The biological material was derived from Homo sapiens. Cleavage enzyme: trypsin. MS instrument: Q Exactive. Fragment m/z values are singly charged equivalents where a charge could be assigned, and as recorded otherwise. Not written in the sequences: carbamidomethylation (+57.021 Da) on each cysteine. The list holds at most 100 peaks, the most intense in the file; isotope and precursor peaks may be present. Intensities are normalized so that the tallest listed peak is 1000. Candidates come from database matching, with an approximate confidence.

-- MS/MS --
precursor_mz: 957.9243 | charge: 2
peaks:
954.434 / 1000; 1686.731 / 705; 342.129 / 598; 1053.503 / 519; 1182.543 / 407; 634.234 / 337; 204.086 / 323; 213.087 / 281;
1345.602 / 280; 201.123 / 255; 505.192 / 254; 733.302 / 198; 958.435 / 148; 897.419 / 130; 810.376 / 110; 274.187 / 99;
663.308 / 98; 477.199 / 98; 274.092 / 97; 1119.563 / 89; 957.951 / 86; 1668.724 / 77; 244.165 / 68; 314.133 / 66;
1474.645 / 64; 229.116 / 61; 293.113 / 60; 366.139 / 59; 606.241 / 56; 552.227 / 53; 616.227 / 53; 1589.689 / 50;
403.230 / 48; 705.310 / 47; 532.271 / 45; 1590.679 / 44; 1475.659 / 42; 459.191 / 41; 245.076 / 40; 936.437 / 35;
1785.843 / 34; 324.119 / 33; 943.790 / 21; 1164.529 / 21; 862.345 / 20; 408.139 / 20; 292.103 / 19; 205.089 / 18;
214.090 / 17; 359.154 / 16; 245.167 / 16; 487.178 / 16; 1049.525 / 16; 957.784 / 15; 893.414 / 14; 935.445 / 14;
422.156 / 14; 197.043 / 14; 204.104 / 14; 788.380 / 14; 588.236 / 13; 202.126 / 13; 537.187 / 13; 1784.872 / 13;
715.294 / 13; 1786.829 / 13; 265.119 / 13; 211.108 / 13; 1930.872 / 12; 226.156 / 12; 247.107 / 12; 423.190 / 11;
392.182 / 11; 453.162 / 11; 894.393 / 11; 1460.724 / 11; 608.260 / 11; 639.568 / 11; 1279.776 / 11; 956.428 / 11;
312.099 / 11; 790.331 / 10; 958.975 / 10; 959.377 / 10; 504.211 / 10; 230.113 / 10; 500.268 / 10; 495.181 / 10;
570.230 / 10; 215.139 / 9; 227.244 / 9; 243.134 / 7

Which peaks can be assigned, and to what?
274.187 y2; 403.230 y3; 532.271 y4; 663.308 y5; 810.376 y6; 897.419 y7; 954.434 y8; 1053.503 y9; 1182.543 y10; 1345.602 y11; 1474.645 y12; 1589.689 y13; 1686.731 y14; 229.116 b2; 733.302 b6; 862.345 b7; 1164.529 y10-H2O; 1668.724 y14-H2O; 211.108 b2-H2O; 423.190 b4-H2O; 552.227 b5-H2O; 715.294 b6-H2O; 201.123 a2; 705.310 a6; 213.087 int(PD); 245.076 int(DE); 265.119 int(EY-CO); 293.113 int(EY); 324.119 int(PDE-H2O); 342.129 int(PDE); 392.182 int(YEV); 408.139 int(DEY); 422.156 int(EYE); 505.192 int(PDEY); 634.234 int(PDEYE); 202.126 a2 iso1; 214.090 int(PD) iso1; 1475.659 y12 iso1; 1590.679 y13 iso1

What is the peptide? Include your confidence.
EVPDEYEVGSFMEEVR (99%)

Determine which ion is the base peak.
m/z 954.434 = y8; the last 8 residues (GSFMEEVR), charge 1+.

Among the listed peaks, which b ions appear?
b2, b6 and b7.